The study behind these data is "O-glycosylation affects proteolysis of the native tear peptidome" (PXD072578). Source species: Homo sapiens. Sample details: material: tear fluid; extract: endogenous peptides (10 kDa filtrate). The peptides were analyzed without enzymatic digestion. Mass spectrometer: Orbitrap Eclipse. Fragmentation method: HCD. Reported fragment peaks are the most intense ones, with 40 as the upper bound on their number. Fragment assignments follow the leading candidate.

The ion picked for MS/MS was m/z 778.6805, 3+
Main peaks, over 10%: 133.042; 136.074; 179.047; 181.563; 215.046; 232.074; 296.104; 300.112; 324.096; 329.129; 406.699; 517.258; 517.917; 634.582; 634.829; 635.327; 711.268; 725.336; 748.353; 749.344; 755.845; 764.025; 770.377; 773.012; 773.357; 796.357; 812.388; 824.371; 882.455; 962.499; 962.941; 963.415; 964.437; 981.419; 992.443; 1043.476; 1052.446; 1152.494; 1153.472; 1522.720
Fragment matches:
  179.047 y1
  812.388 y6
  406.699 y6 2+
  755.845 y13 2+
  232.074 b2
  711.268 b5
  992.443 b8
  1152.494 b9
  981.419 y8-NH3
  1052.446 y9-NH3
  1043.476 y17-NH3 2+
  773.012 precursor-NH3 3+
  329.129 internal-PAC[Carbamidomethyl]
  133.042 immonium C(cam)
  136.074 immonium Y
Proposed sequence: AC[Carbamidomethyl]YC[Carbamidomethyl]RIPAC[Carbamidomethyl]IAGERRYGTC[Carbamidomethyl] - 0.90
PTMs: carbamidomethylation on C2, carbamidomethylation on C4, carbamidomethylation on C9 and carbamidomethylation on C19
Chemical formula: C95H152N32O29S4
Backbone bonds with an ion: 7 of 18
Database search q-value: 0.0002
Protein: Neutrophil defensin 1 (DEFA1, P59665)
Protein positions: 65-83
Taxon: Homo sapiens
Precursor neutral mass: 2333.020 Da
Residues whose order the peaks leave open: A1-C2, Y3-R5, P7-A8, I10-E13, R14-T18